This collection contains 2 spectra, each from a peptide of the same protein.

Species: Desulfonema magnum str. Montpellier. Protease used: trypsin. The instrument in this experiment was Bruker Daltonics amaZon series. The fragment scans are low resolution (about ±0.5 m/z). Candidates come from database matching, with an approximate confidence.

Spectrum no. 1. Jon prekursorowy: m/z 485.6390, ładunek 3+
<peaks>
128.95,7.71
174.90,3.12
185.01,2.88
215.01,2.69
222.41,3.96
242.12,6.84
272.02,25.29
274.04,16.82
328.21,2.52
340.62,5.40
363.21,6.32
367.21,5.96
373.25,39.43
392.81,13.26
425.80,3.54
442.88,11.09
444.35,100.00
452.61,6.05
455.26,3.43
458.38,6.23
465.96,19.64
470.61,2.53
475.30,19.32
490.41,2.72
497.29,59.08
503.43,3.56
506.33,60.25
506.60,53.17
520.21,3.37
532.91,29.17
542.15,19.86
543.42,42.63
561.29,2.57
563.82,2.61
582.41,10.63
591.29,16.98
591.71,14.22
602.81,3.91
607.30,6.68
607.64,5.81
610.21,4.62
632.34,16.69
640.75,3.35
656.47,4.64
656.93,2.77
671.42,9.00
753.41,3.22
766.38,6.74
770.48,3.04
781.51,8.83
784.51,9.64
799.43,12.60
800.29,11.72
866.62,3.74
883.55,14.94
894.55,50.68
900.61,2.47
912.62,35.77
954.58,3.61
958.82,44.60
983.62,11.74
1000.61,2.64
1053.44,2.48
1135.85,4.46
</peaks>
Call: IKVNTDQLVAVVR
Assignment confidence: almost certain, 99%
Interpreted peaks: {"y3": 373.25, "y4": 444.35, "y5": 543.42, "y6": 656.47, "y7": 784.51, "y7^2": 392.81, "y9": 1000.61, "y11^2": 607.30, "b2": 242.12, "b4": 455.26, "b7": 799.43, "b8": 912.62, "b9^2": 506.33, "b10^2": 542.15, "b11^2": 591.29, "b7-H2O": 781.51, "b8-H2O": 894.55, "b9-H2O^2": 497.29, "b10-H2O^2": 532.91, "b11-H2O^2": 582.41, "b12-NH3^2 or b12-H2O^2": 632.34, "b6 or y12^2": 671.42, "y9-NH3 or a9": 983.62}

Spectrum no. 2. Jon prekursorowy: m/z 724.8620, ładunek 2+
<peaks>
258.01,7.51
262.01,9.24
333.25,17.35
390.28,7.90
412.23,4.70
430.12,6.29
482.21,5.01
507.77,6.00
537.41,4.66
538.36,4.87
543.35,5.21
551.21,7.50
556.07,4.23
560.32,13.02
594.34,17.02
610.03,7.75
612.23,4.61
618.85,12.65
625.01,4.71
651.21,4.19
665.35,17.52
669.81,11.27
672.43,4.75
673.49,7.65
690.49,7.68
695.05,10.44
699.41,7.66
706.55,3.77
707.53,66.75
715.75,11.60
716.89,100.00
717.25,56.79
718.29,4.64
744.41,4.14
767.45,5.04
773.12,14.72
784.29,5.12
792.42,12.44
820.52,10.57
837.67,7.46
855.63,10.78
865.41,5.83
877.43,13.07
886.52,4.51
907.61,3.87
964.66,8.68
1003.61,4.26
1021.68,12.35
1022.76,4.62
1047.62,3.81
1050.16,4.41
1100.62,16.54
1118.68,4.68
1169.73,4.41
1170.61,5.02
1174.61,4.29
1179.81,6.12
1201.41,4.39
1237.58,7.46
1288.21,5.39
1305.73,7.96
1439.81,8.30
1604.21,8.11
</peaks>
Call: ELANDLQAGFGASR
Assignment confidence: almost certain, 99%
Interpreted peaks: {"y2": 262.01, "y3": 333.25, "y4": 390.28, "y5": 537.41, "y6": 594.34, "y7": 665.35, "y10": 1021.68, "b5": 543.35, "b7": 784.29, "b8": 855.63, "y10-H2O": 1003.61, "b7-NH3": 767.45, "b12-H2O": 1169.73, "b12-NH3": 1170.61, "parent-H2O^2": 715.75, "y10+i": 1022.76}

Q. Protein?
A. Electron transfer flavoprotein subunit alpha (BamP, A0A975BSN3).

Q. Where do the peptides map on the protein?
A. IKVNTDQLVAVVR (141-153), ELANDLQAGFGASR (220-233).

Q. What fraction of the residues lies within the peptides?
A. 27/319 residues (8%).